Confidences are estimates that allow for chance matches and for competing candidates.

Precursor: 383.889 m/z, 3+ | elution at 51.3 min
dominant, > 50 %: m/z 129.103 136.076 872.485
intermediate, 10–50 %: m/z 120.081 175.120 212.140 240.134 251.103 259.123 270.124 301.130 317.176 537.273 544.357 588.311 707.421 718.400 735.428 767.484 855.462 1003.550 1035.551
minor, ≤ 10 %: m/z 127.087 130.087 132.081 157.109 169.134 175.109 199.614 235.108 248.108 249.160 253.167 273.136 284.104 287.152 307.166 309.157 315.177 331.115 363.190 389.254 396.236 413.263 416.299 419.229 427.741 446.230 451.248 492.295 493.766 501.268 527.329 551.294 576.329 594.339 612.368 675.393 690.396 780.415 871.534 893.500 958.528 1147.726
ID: KQWYQRKI
Assignment confidence: very high, 99%
Alternatives: none
PTMs: none; Calculated monoisotopic mass: 1148.6455 Da; Explained intensity: 30%; Cleavages seen: 4 of 7; Protein match: Transforming growth factor-beta-induced protein ig-h3 (TGFBI, Q15582); Location: 66-73; Protein's organism: Homo sapiens; Order not shown by the fragments: K1-Q2, R6-I8
Labelled peaks:
136.076,immonium Y
707.421,y5
120.081,b2-H2O^2
544.357,y4
240.134,b2-NH3
527.329,y4-NH3
893.500,y6
576.329,int YQRK
416.299,y3
690.396,y5-NH3
501.268,b7-NH3^2
413.263,int QRK

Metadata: The biological material was derived from Homo sapiens. Sample details: material: lung tumor tissue; clinical group: non-small cell lung carcinoma; extract: MHC class I immunoprecipitation (W6/32), eluted peptides. These peptides were analyzed without prior protease digestion. Mass spectrometer used: orbitrap.